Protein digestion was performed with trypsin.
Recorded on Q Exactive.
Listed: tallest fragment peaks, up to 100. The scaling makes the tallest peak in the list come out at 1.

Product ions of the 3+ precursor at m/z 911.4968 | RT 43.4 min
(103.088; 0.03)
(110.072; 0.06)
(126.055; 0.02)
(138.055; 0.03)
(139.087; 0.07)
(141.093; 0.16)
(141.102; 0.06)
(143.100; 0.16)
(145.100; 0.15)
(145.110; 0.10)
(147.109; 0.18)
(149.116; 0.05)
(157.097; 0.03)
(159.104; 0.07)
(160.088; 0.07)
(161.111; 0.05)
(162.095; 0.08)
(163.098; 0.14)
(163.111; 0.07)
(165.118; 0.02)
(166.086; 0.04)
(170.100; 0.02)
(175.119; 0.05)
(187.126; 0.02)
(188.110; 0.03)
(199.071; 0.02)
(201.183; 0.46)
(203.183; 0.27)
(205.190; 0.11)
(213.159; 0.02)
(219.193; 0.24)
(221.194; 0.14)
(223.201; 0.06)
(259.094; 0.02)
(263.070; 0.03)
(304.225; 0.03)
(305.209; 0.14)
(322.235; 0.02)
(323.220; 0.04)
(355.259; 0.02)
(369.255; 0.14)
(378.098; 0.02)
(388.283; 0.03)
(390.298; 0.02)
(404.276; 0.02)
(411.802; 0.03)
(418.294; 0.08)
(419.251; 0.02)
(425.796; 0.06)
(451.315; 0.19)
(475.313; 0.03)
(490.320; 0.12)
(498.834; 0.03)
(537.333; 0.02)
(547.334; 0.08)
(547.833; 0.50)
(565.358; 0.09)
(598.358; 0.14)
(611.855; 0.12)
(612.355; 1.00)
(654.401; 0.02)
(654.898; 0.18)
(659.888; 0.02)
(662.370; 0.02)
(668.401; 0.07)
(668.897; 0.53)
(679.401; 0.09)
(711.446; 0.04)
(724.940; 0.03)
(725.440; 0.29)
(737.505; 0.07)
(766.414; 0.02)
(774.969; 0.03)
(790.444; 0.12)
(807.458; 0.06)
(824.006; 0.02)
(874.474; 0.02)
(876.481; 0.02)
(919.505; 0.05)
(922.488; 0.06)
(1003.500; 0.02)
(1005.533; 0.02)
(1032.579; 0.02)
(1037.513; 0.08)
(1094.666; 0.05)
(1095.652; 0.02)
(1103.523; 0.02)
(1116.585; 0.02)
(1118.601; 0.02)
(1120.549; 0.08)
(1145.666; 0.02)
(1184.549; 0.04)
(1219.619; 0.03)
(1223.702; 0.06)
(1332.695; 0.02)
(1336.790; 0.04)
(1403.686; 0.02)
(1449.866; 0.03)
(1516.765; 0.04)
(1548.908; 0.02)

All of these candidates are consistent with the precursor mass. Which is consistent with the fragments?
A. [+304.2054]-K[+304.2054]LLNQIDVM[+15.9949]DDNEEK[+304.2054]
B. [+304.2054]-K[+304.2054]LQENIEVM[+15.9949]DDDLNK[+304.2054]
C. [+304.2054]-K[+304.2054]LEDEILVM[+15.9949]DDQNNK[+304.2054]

Candidate C, [+304.2054]-K[+304.2054]LEDEILVM[+15.9949]DDQNNK[+304.2054]. In terms of matched b and y ions, the counts are 4 for A, 5 for B and 20 for C.

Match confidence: almost certain, 99%
Assignments:
451.315,y1
565.358,y2
679.401,y3
807.458,y4
922.488,y5
1037.513,y6
1184.549,y7
737.505,b1
369.255,b1(2+)
425.796,b2(2+)
490.320,b3(2+)
1094.666,b4
547.833,b4(2+)
1223.702,b5
612.355,b5(2+)
1336.790,b6
668.897,b6(2+)
1449.866,b7
725.440,b7(2+)
774.969,b8(2+)
662.370,y3-17
1120.549,y7-64
1219.619,y8-64
1332.695,y9-64
659.888,b6-18(2+)
213.159,int(LV)
263.070,int(M[+15.9949]D)
305.209,intact tag